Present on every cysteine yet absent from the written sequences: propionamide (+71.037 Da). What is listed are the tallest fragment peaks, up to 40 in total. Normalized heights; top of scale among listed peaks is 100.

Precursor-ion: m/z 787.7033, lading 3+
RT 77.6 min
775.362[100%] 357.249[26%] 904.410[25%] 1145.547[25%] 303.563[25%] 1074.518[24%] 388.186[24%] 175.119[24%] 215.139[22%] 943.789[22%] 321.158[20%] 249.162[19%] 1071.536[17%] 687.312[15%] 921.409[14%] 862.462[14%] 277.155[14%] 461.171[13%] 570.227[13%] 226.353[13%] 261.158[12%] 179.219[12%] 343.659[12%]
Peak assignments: a2 249.162; b2 277.155; y2 321.158; y6²⁺ 388.186; y6 775.362; y7 904.410; y9 1074.518; y10 1145.547
Peptide: LYVTYFGGDEAAGLEPDLECK
Reliability: 90%
PTMs: only the fixed ones | Calculated monoisotopic mass: 2360.0882 Da | Error: -0.1 ppm | Share of listed intensity explained: 50% | Neutral mass: 2360.088 Da | Stretches of unproven order: L1-Y2, V3-A11, G13-L14, P16-E19, C20-K21

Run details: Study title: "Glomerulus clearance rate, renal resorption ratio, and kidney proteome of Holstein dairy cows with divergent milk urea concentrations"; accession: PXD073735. The sample was prepared from Bos taurus. The sample: strain: German Holstein; material: kidney cortex and medulla; medium: total mixed ration, 15% crude protein. Digestion was done with trypsin. Note that the instrument was Q Exactive HF.